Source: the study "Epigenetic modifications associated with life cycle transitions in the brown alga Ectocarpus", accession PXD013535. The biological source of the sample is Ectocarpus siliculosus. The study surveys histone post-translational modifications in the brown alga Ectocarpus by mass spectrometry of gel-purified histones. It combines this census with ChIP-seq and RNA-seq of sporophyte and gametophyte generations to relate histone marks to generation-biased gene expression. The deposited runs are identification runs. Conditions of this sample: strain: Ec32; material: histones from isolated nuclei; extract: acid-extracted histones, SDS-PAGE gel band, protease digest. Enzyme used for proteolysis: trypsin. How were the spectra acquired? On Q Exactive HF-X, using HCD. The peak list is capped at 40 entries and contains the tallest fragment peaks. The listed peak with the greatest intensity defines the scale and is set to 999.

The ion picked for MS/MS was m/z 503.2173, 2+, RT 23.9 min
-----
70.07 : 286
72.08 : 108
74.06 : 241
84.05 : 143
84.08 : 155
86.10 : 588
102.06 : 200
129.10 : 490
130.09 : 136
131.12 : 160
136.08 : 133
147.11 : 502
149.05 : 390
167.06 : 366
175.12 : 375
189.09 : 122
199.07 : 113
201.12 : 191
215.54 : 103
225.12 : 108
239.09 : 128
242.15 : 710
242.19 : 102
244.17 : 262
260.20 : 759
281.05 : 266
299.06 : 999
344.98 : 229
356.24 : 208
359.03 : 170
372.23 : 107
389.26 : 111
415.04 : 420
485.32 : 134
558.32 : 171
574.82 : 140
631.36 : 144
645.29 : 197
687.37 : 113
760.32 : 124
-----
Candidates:
1. GSTDGSYYR, fairly confident, 90%
Modified residues: none; Monoisotopic mass: 1004.4199 Da; Mass error: +0.1 ppm; Explained intensity: 10%; Backbone bonds with an ion: 3 of 8; Protein's organism: Ectocarpus siliculosus; Neutral mass: 1004.420 Da; Stretches of unproven order: G1-T3, G5-Y8
Marked peaks: 74.06 -> immonium T, 136.08 -> immonium Y, 175.12 -> y1, 645.29 -> y5, 760.32 -> y6